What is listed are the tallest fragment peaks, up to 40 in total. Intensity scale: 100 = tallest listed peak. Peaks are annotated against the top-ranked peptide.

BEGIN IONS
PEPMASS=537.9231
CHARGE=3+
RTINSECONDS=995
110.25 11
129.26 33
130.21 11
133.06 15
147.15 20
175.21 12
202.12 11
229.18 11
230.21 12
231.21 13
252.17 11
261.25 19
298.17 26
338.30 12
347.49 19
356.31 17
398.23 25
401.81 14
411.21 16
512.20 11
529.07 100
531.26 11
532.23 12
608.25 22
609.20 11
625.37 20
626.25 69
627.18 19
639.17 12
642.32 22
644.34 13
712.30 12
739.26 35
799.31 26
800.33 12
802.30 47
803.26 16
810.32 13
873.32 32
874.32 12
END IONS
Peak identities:
* 110.25 = Imm-H
* 129.26 = y1-H2O
* 133.06 = a1
* 147.15 = y1
* 261.25 = y2
* 298.17 = b2
* 398.23 = y3
* 401.81 = y6++
* 411.21 = b3
* 512.20 = b4
* 529.07 = y4
* 532.23 = parent-H2O+++
* 608.25 = b5-H2O or b10++
* 625.37 = y5-NH3
* 626.25 = b5
* 627.18 = b5 M+1
* 642.32 = y5
* 739.26 = b6
* 802.30 = y6
* 803.26 = y6 M+1
* 810.32 = b7
* 873.32 = y7
* 874.32 = y7 M+1
Candidates: {"C[+57.0215]HLTNIAC[+57.0215]LMHNK": 0.99}
Mods: carbamidomethylation on C1 and carbamidomethylation on C8; Molecular formula: C66H110N22O19S3; Calculated monoisotopic mass: 1610.7480 Da; Precursor error: -0.3 ppm; Intensity explained: 73%; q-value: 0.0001; From protein: Cathepsin D (cathD, Q7K485); Residues: 104-116

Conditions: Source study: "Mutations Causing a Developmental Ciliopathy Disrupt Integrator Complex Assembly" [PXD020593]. The study's record names Drosophila melanogaster and Homo sapiens. The study identifies INTS13 germline variants in families with an oral-facial-digital ciliopathy and tests how they affect Integrator complex assembly. These runs are affinity pull-downs from nuclear extracts of S2 cells expressing tagged wild-type INTS13, the two patient-derived INTS13 variants, or INTS15, compared with control pull-downs, to identify co-purifying Integrator subunits. Experimental condition: strain: S2. Proteins were subjected to digestion with trypsin. The experiment used Orbitrap Fusion as its mass spectrometer. Fragment tolerance: 0.5 m/z.